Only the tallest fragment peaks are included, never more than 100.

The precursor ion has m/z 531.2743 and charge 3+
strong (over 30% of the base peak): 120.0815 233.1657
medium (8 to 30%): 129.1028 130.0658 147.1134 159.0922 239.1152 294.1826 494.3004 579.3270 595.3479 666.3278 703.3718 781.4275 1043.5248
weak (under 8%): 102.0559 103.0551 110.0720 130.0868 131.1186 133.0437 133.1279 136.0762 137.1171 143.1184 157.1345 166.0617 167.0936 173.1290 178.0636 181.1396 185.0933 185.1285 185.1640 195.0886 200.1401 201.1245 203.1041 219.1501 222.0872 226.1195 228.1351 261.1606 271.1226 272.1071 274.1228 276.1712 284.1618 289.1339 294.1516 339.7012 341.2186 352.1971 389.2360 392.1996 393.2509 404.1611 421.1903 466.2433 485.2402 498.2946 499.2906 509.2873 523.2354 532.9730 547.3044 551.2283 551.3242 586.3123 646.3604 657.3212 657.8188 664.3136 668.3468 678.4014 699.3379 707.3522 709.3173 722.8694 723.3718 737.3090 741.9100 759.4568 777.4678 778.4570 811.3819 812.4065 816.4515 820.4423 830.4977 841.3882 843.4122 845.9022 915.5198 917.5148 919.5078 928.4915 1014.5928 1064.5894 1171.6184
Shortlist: {"FIC[+57.0215]KDFWTTVFK": "99%"}
Formula: C78H110N16O18S; Mass error: +6.6 ppm; Intensity explained: 61%; Bond coverage: 11 of 11; From protein: Trafficking protein particle complex subunit 6B (TRAPPC6B, Q86SZ2); Species: Homo sapiens; Observed mass: 1590.801 Da; Stretches of unproven order: none
What each peak is:
m/z 120.0815: immonium F
m/z 129.1028: y1-18
m/z 130.0868: y1-17
m/z 133.0437: immonium C(cam)
m/z 147.1134: y1
m/z 159.0922: immonium W
m/z 173.1290: int TV-28
m/z 185.0933: int TT-18
m/z 201.1245: int TV
m/z 203.1041: int TT
m/z 233.1657: a2
m/z 261.1606: b2
m/z 274.1228: int IC[+57.0215]
m/z 276.1712: y2-18
m/z 289.1339: int C[+57.0215]K
m/z 294.1826: y2
m/z 393.2509: y3
m/z 404.1611: int C[+57.0215]KD
m/z 421.1903: b3
m/z 494.3004: y4
m/z 551.2283: int C[+57.0215]KDF
m/z 586.3123: y9(2+)
m/z 595.3479: y5
m/z 657.3212: y10-18(2+)
m/z 657.8188: y10-17(2+)
m/z 664.3136: b5
m/z 666.3278: y10(2+)
m/z 722.8694: y11(2+)
m/z 723.3718: y11(2+)+i
m/z 781.4275: y6
m/z 811.3819: b6
m/z 928.4915: y7
m/z 1043.5248: y8
m/z 1171.6184: y9

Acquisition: Species of origin: Homo sapiens. Experimental condition: extract: whole proteome; method: triplex SILAC (light/medium/heavy), basic reversed-phase fractionation, Q Exactive; silac mix: light DMSO, medium lenalidomide 1 uM, heavy lenalidomide 10 uM; fraction: 13. For digestion, trypsin was used. For these spectra the fragmentation method was HCD.